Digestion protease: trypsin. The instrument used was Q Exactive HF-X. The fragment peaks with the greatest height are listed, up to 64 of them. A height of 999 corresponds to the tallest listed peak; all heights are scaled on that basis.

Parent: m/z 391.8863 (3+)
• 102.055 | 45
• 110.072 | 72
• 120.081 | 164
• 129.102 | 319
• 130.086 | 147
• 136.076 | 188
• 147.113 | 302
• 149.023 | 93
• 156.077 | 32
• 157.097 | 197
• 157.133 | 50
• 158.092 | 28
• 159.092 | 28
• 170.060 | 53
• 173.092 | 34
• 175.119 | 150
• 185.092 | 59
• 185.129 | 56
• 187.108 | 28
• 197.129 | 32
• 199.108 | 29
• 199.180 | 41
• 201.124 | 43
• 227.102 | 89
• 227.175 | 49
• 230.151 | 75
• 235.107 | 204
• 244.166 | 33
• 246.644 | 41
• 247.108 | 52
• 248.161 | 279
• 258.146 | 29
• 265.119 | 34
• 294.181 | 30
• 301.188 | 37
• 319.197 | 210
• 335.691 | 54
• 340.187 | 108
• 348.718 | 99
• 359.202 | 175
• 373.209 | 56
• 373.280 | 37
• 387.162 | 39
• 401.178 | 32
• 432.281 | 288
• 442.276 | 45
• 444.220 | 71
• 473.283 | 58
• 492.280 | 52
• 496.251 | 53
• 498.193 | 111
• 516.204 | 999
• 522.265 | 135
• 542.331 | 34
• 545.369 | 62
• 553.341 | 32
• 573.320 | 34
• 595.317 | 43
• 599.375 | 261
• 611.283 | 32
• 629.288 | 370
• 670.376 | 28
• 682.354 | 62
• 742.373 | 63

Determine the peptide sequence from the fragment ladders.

The precursor is at m/z 391.8863, its charge is 3+, and its neutral mass is 1172.637 Da.

Take water plus a proton (19.018) as the start and read the y series from the C-terminus:
y1 147.113: +128.095 = K
y2 248.161: +101.048 = T
y3 319.197: +71.036 = A
y4 432.281: +113.084 = L/I
y5 545.369: +113.088 = L/I
The whole peptide (MH+) lies 628.28 above the last y ion, matching a gap, not read here

b-ion ladder, read starting at the N-terminus, from a single proton (1.007):
b 401.178: +400.171 = a gap, not read here
b 516.204: +115.026 = D
b 629.288: +113.084 = L/I
b 742.373: +113.085 = L/I

That gives {400.171}DLLLATK; these steps do not settle the rest. Any L could be I.

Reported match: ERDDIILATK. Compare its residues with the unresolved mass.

ERD weighs 400.171, for the gap of 400.171.
The peptide's calculated mass is 1172.640 Da.

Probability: 99%
Interpreted peaks:
147.11 y1+
248.16 y2+
319.20 y3+
432.28 y4+
545.37 y5+
401.18 b3+
516.20 b4+
629.29 b5+
742.37 b6+
129.10 y1-H2O+
130.09 y1-NH3+
230.15 y2-H2O+
301.19 y3-H2O+
498.19 b4-H2O+
611.28 b5-H2O+
102.06 a1+
157.13 LA-CO internal
173.09 AT internal
185.13 LA internal
199.18 II-CO internal
227.18 II internal
387.16 RDD internal